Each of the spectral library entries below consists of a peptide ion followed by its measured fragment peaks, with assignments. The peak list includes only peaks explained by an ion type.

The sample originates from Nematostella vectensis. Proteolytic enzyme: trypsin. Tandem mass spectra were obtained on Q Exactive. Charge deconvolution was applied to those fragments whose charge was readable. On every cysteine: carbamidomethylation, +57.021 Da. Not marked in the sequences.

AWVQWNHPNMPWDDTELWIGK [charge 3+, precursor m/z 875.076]
204.134 (19) <y2+>
212.102 (6) <int(PN)>
228.134 (11) <int(VQ)>
230.129 (36) <a2+>
252.110 (5) <int(NH)>
258.124 (100) <b2+>
317.218 (14) <y3+>
343.142 (9) <int(PNM)>
357.191 (12) <b3+>
399.168 (5) <int(PWD)>
438.188 (6) <int(WNH)>
503.298 (21) <y4+>
514.194 (6) <int(PWDD)>
616.385 (7) <y5+>
846.481 (7) <y7+>
922.429 (5) <b7+>
961.500 (14) <y8+>
1076.525 (23) <y9+>
1133.529 (9) <b9+>
1262.605 (10) <y10+>
1264.568 (9) <b10+>
1359.661 (43) <y11+>
1701.796 (24) <y14+>
1821.839 (6) <y15-NH3+>
1952.893 (8) <y16+>
2138.976 (21) <y17+>
2249.013 (35) <y18-H2O+>
2366.098 (50) <y19+>
Confidence: 0.99

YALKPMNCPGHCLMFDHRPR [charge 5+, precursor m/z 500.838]
175.119 (8) <y1+>
207.112 (16) <a2+>
235.108 (20) <b2+>
272.172 (7) <y2+>
548.306 (5) <y4-NH3+>
565.331 (100) <y4+>
718.333 (5) <y17+++>
964.434 (9) <y15++>
1231.577 (10) <y9+>
1505.705 (9) <y12-NH3+>
1522.713 (38) <y12+>
1682.735 (6) <y13+>
1778.770 (5) <y14-H2O+>
1796.782 (25) <y14+>
2007.854 (13) <y16-NH3+>
2024.880 (46) <y16+>
Confidence: 0.99